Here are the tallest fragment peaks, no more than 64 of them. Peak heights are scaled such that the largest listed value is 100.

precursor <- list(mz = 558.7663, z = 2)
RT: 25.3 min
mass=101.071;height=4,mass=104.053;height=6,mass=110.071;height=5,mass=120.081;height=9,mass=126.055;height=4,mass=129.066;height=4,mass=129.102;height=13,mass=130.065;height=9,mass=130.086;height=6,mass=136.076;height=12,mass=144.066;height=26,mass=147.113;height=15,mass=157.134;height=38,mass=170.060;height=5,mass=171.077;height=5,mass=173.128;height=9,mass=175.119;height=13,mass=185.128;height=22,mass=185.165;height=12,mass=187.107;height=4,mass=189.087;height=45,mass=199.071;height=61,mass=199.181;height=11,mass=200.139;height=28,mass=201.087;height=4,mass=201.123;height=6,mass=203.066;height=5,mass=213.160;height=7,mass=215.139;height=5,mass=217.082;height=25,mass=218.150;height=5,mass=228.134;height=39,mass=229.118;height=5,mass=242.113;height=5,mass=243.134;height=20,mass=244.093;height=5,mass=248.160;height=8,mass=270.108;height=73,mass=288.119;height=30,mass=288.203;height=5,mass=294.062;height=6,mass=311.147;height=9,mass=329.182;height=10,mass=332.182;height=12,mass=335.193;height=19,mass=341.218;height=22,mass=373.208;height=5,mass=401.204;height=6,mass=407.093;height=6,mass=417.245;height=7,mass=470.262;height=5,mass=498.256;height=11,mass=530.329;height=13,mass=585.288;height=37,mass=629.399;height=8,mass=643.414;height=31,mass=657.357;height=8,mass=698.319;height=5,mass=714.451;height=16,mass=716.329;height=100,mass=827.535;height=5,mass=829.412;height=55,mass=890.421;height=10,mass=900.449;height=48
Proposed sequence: DTAIMSYSTK
Probability correct: 99%
Modifications: none | Formula: C47H77N11O18S | Monoisotopic mass: 1115.5169 Da | Error: +1.0 ppm | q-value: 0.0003 | Precursor neutral mass: 1115.518 Da
Peak labels: 104.053: Imm-M; 129.102: y(1)-H2O; 130.086: y(1)-NH3; 136.076: Imm-Y; 147.113: y(1); 157.134: internal AI-CO; 185.128: internal AI; 189.087: a(2); 199.071: b(2)-H2O; 217.082: b(2); 248.160: y(2); 270.108: b(3)-H2O; 288.119: b(3); 335.193: y(3); 373.208: a(4); 401.204: b(4); 498.256: y(4); 585.288: y(5); 698.319: y(6)-H2O; 716.329: y(6); 829.412: y(7); 900.449: y(8)

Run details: Proteolysis: trypsin. Spectra were acquired by HCD fragmentation; the instrument was Orbitrap Exploris 480.